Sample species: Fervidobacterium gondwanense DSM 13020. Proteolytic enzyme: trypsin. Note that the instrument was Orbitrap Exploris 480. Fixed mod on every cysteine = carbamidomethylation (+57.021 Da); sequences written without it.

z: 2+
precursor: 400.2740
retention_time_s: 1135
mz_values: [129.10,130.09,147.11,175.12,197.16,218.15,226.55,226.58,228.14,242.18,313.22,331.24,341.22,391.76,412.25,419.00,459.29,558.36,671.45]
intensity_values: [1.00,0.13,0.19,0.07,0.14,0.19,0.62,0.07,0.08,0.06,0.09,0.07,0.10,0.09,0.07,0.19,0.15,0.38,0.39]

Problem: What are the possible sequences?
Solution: KLVGALAK
Estimated probability: 99%

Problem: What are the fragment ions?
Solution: 147.11 [y1], 218.15 [y2], 331.24 [y3], 459.29 [y5], 558.36 [y6], 671.45 [y7], 242.18 [b2], 129.10 [y1-H2O], 130.09 [y1-NH3], 313.22 [y3-H2O], 391.76 [parent-NH3^2], 228.14 [int(VGA)], 341.22 [int(LVGA)]

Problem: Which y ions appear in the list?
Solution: y1, y2, y3, y5, y6 and y7.

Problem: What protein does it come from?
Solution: Probable glycine dehydrogenase (decarboxylating) subunit 1 (gcvPA, A0A1M7SI17), residues 51 to 58.